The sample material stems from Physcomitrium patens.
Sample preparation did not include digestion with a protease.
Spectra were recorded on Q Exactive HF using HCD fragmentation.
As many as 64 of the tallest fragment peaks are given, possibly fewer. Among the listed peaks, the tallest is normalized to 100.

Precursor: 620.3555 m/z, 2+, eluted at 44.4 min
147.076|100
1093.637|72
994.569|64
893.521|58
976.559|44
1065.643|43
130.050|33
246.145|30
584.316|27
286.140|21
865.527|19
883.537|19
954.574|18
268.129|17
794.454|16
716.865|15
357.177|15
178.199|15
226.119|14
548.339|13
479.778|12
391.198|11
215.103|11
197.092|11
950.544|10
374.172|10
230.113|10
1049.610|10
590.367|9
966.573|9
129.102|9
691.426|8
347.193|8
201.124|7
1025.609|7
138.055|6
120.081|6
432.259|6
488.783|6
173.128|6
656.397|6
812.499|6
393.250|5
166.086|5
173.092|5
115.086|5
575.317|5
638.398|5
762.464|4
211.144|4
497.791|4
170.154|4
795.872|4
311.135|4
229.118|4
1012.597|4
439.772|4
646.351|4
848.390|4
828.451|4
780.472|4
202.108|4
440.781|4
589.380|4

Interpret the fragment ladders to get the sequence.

Since the precursor at m/z 620.3555 has charge 2+, its neutral mass is 1238.696 Da.

Take water plus a proton (19.018) as the start and read the y series from the C-terminus:
y1 147.076: +128.058 = Q
y2 246.145: +99.069 = V
y3 347.193: +101.048 = T
y? 656.397: +309.204 = residues left unassigned
y? 812.499: +156.102 = R
y? 883.537: +71.038 = A
y? 954.574: +71.037 = A
y? 1025.609: +71.035 = A
From the last y ion to the intact peptide (MH+): 214.09 = possibly D + V (order not shown)

The b ions, taken from the N-terminus, build up from a proton (1.007):
b2 215.103: +214.096 = possibly D + V (order not shown)
b3 286.140: +71.037 = A
b4 357.177: +71.037 = A
b6 584.316: +227.139 = possibly A + R, or L/I + N, or Q + V (order not shown)
b8 794.454: +210.138 = possibly L/I + P (order not shown)
b9 893.521: +99.067 = V
b10 994.569: +101.048 = T
b11 1093.637: +99.068 = V
The last b ion falls 128.06 short of MH+ minus water, which corresponds to Q

These singly charged ions give only part of the sequence: <214.096>AAAR<210.138>VTVQ.

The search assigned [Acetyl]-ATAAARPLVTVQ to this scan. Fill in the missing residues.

214.096 Da is [Acetyl]-AT, whose residues add up to 214.095.
210.138 Da is PL, whose residues add up to 210.137.
The whole peptide comes to 1238.698 Da, against 1238.696 measured.

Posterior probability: 0.99
Peak assignments: 147.08 = y1, 1093.64 = b11, 994.57 = b10, 893.52 = b9, 976.56 = b10-18, 1065.64 = a11, 130.05 = y1-17, 246.15 = y2, 584.32 = b6, 286.14 = b3, 865.53 = y8-18, 883.54 = y8, 954.57 = y9, 268.13 = b3-18, 794.45 = b8, 357.18 = b4, 215.10 = b2, 197.09 = b2-18, 966.57 = a10, 347.19 = y3, 201.12 = internal VT, 1025.61 = y10, 488.78 = b10-18^2, 173.13 = internal VT-28, 656.40 = y6, 812.50 = y7, 173.09 = internal TA, 211.14 = internal PL, 497.79 = b10^2, 229.12 = y2-17